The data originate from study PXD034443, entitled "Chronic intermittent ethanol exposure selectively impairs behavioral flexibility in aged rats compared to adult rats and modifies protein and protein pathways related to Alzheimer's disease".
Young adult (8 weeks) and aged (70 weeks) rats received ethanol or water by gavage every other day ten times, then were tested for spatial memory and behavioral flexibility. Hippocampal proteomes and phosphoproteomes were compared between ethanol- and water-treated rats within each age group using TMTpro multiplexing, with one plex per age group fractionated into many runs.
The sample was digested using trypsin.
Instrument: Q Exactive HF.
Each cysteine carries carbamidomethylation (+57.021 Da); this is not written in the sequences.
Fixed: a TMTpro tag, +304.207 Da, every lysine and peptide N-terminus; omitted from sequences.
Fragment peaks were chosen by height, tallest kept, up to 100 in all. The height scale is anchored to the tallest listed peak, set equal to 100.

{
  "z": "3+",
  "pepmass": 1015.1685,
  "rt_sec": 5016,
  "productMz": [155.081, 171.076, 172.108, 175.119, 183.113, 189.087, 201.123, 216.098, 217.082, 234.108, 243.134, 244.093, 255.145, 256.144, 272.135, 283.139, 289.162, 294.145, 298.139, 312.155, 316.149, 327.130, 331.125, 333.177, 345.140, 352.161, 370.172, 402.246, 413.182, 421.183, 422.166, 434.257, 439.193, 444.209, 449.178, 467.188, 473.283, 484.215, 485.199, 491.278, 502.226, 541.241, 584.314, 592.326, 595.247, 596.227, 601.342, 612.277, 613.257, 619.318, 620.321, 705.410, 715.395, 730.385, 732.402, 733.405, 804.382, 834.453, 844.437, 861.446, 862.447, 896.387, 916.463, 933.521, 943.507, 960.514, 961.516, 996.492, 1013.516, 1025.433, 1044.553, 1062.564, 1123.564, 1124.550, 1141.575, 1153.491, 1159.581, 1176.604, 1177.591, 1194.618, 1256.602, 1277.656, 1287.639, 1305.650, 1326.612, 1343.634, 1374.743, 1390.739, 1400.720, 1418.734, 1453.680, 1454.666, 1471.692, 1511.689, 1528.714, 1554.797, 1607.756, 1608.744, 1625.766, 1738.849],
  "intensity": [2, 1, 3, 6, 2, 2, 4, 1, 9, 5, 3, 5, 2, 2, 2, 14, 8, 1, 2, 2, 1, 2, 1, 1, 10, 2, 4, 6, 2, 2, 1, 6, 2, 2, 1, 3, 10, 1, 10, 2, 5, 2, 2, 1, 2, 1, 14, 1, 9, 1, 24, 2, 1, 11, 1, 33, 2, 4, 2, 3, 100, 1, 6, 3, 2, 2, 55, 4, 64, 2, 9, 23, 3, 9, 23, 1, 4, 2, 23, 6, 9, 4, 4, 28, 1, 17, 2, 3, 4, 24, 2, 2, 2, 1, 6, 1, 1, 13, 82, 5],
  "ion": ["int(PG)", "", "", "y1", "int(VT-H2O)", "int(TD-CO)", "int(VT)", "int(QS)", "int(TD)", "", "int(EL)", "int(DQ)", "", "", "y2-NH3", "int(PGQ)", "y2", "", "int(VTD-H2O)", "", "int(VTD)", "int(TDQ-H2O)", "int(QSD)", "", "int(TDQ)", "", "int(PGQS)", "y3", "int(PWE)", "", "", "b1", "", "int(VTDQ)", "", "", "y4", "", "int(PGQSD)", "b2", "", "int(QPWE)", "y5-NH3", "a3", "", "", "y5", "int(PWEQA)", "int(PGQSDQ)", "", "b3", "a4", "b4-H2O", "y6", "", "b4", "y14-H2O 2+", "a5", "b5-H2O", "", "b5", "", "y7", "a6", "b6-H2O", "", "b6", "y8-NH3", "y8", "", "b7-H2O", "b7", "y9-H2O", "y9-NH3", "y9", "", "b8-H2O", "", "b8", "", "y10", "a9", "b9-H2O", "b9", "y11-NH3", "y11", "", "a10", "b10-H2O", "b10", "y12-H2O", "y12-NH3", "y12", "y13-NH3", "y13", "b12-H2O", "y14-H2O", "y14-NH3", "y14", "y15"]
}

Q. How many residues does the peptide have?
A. The peptide has 24 residues.

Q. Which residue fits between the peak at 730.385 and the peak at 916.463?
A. The observed gap, 186.078, agrees with the residue mass of tryptophan (W), 186.079.

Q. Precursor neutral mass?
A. It is 3042.484 Da, since (m/z − 1.00728) × 3 gives that value.

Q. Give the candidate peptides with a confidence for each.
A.
#1 EGELEVTDQLPGQSDQPWEQALNR: near certain

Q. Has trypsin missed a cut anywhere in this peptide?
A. Zero.

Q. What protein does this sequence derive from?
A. Apolipoprotein E (Apoe, P02650), residues 19 to 42 (not unique: other genes encoding it, 1).